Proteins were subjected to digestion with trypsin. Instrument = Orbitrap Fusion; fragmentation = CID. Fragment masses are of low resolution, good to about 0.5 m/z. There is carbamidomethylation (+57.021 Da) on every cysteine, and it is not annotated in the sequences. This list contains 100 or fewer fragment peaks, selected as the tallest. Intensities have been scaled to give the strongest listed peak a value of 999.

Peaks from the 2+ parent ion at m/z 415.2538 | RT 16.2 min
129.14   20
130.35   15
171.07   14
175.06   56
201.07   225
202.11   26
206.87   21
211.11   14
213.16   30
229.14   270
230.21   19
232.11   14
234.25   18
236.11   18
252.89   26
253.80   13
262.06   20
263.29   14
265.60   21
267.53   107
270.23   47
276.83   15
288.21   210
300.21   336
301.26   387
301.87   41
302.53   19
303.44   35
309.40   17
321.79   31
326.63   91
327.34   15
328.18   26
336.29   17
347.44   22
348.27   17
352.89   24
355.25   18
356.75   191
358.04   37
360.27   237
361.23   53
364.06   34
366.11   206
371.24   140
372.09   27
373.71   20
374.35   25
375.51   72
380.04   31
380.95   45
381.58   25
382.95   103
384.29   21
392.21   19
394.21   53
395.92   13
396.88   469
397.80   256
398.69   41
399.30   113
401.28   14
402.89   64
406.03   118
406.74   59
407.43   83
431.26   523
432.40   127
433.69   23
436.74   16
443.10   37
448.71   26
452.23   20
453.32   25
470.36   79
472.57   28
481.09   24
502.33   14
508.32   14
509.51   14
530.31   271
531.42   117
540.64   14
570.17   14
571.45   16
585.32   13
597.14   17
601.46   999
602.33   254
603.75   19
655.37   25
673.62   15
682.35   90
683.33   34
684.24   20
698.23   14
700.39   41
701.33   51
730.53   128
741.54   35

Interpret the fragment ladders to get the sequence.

The precursor has m/z 415.2538 and charge 2+, which gives a neutral mass of 828.493 Da.

Start at 19.018 (water plus a proton) and follow the y series from the C-terminus:
y1 175.06: +156.04 = R
y3 360.27: +185.21 = a gap consistent with A + N, or G + K/Q
y4 431.26: +70.99 = A
y5 530.31: +99.05 = V
y6 601.46: +71.15 = A
y7 730.53: +129.07 = E
The whole peptide (MH+) lies 98.97 above the last y ion, matching V

b series | from N-terminus | start H+ (1.007):
b2 229.14: +228.13 = a gap consistent with D + L/I, or E + V, or M + P, or N + N
b3 300.21: +71.07 = A
b4 399.30: +99.09 = V
b5 470.36: +71.06 = A
b7 655.37: +185.01 = a gap consistent with A + N, or G + K/Q
Step from the final b ion to the whole peptide (MH+ - H2O): 156.12 = R

Result: VEAVA{185.01}R, incomplete where a mass is shown.

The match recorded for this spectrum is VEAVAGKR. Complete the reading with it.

GK accounts for the 185.01 gap (calc. 185.116).
Whole peptide: calculated 828.482 Da, measured 828.493.

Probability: 99%
Marked peaks: 601.46: y6 | 431.26: y4 | 301.26: y6^2 | 300.21: b3 | 530.31: y5 | 229.14: b2 | 602.33: y6 13C | 360.27: y3 | 201.07: a2 | 356.75: y7-H2O^2 | 371.24: a4 | 730.53: y7 | 432.40: y4 13C | 531.42: y5 13C | 399.30: b4 | 470.36: b5 | 175.06: y1 | 361.23: y3 13C | 655.37: b7